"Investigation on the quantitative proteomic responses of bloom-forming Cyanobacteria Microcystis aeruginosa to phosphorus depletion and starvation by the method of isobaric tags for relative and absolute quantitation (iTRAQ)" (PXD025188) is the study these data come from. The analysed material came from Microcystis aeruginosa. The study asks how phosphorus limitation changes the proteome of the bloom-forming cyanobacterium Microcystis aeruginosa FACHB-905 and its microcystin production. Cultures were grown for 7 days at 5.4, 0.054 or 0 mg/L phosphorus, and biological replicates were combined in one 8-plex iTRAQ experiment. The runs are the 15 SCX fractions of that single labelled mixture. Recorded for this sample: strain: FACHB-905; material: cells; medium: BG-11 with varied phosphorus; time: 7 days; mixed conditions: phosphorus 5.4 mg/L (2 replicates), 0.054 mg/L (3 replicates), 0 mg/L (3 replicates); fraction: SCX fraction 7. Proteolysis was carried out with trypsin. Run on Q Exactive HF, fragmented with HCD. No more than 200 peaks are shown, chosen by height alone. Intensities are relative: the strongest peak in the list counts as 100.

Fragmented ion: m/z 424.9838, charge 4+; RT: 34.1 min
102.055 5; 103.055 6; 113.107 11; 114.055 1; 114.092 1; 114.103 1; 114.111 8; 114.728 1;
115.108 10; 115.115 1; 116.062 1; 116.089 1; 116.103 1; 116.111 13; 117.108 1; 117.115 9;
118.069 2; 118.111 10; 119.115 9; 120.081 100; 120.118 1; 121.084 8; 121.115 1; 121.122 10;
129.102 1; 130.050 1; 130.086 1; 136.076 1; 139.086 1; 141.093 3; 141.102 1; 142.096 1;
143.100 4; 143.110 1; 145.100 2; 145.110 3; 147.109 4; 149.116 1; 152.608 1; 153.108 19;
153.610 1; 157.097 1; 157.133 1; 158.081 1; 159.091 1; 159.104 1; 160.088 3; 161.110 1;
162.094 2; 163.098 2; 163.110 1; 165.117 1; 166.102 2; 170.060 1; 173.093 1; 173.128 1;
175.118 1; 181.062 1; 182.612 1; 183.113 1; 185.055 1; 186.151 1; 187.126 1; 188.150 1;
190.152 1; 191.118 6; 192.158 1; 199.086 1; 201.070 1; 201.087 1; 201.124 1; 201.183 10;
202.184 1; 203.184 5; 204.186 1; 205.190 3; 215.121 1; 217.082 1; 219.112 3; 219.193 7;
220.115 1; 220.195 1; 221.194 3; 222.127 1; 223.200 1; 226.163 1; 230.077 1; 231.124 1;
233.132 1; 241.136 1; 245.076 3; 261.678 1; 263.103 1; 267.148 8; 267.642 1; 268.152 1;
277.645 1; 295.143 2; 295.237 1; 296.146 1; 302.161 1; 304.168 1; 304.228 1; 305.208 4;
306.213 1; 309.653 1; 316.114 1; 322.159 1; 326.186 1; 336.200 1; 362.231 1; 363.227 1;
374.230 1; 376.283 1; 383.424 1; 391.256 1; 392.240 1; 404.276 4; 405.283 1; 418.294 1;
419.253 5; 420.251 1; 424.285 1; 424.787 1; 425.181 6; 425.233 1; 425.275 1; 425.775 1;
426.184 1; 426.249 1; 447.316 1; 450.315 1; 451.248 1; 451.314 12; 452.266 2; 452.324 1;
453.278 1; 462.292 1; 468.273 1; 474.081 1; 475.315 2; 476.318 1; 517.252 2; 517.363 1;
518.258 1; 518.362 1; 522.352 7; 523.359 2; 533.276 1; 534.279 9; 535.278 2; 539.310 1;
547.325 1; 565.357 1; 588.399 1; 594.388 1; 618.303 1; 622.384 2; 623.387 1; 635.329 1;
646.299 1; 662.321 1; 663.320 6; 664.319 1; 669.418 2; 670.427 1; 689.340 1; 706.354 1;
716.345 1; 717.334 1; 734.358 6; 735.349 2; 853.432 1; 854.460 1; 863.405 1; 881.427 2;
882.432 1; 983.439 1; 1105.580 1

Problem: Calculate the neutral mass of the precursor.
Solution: 1695.906 Da = 4 × (m/z − 1.00728).

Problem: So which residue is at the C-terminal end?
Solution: Lysine (K).

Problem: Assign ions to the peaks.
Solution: 116.111 [reporter]; 451.314 [y1+]; 113.107 [reporter]; 115.108 [reporter]; 118.111 [reporter]; 121.122 [reporter]; 534.279 [b2+]; 119.115 [reporter]; 117.115 [reporter]; 114.111 [reporter]; 522.352 [y2+]; 663.320 [b3+]; 734.358 [b4+]; 102.055 [imm E]; 419.253 [b1+]; 305.208 [tag ion]; 669.418 [y3+]; 517.252 [b2-NH3+]; 881.427 [b5+]; 535.278 [b2+ isotope]; 523.359 [y2+ isotope]; 664.319 [b3+ isotope]; 853.432 [a5+]; 646.299 [b3-NH3+]; 635.329 [a3+]; 115.115 [reporter]; 261.678 [y2++]; 882.432 [b5+ isotope]; 391.256 [a1+]; 716.345 [b4-H2O+]; 316.114 [internal DEA]; 717.334 [b4-NH3+]; 116.103 [reporter]; 670.427 [y3+ isotope]; 117.108 [reporter]; 120.118 [reporter]; 518.258 [b2-NH3+ isotope]; 226.163 [y1++]; 306.213 [tag ion isotope]; 114.103 [reporter]; 121.115 [reporter]

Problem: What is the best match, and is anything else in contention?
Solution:
- (itraq8)-NDEAFFFAK(itraq8) (99%)

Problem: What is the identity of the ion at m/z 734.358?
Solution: It is b4+ at m/z 734.358: the first 4 residues (NDEA), charge 1+.

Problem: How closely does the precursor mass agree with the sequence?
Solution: m/z (calc) = 424.9843; error = -1.2 ppm.

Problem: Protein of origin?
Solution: SWIM-type domain-containing protein (MAE_40180, B0JQX1), residues 369 to 377.